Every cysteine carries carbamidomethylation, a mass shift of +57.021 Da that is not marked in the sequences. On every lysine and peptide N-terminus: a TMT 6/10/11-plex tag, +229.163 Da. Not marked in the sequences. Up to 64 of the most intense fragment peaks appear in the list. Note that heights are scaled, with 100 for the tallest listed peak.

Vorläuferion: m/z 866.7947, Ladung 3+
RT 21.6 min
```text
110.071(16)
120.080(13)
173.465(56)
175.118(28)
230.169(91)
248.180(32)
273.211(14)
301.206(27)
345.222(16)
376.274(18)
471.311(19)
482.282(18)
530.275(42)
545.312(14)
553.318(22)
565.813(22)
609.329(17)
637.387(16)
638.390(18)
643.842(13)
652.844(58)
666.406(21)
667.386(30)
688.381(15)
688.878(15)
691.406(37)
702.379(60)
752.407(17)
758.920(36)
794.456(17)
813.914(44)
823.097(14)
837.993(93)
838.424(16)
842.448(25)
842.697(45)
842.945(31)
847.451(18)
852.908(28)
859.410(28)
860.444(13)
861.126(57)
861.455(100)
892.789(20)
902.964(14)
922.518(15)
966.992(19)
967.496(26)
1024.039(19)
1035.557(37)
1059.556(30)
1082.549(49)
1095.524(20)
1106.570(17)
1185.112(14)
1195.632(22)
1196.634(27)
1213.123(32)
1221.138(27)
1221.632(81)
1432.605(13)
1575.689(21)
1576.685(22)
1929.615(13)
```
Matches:
1. ANDKNESSVICQQLAHLGR | 99%
Modified residues: only the fixed ones; Chemical formula: C103[13C]8H186N32[15N]2O35S; Calculated monoisotopic mass: 2597.3750 Da; Share of listed intensity explained: 46%; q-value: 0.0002; Measured neutral mass: 2597.362 Da; Residues the ladder does not order: N2-D3, K4-E6, L17-G18
Ions assigned:
```text
110.071(16) = imm(H)
120.080(13) = ?
173.465(56) = ?
175.118(28) = y1
230.169(91) = whole tag
248.180(32) = ?
273.211(14) = a1
301.206(27) = b1
345.222(16) = y3
376.274(18) = ?
471.311(19) = ?
482.282(18) = y4
530.275(42) = b3
545.312(14) = ?
553.318(22) = y5
565.813(22) = b6^2
609.329(17) = b7^2
637.387(16) = ?
638.390(18) = ?
643.842(13) = b8-H2O^2
652.844(58) = b8^2
666.406(21) = y6
667.386(30) = ?
688.381(15) = internal KNES
688.878(15) = ?
691.406(37) = ?
702.379(60) = b9^2
752.407(17) = ?
758.920(36) = b10^2
794.456(17) = y7
813.914(44) = ?
823.097(14) = ?
837.993(93) = ?
838.424(16) = ?
842.448(25) = ?
842.697(45) = ?
842.945(31) = ?
847.451(18) = ?
852.908(28) = ?
859.410(28) = ?
860.444(13) = ?
861.126(57) = p-NH3^3
861.455(100) = p-NH3^3 M+1
892.789(20) = ?
902.964(14) = b12^2
922.518(15) = y8
966.992(19) = b13^2
967.496(26) = b13^2 M+1
1024.039(19) = ?
1035.557(37) = ?
1059.556(30) = ?
1082.549(49) = y9
1095.524(20) = ?
1106.570(17) = ?
1185.112(14) = ?
1195.632(22) = y10
1196.634(27) = y10 M+1
1213.123(32) = ?
1221.138(27) = ?
1221.632(81) = ?
1432.605(13) = ?
1575.689(21) = ?
1576.685(22) = ?
1929.615(13) = ?
```

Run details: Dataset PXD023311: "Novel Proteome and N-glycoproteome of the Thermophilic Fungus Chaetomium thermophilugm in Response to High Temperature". The origin of the sample is Thermochaetoides thermophila. Sample conditions: strain: CGMCC 3.17990; material: mycelium; medium: CCM medium; time: 3 days growth; temperature: 30, 50 and 55 °C mixed in one TMT set; fraction: 10. Digestion: trypsin. Data were collected with HCD fragmentation on Q Exactive Plus.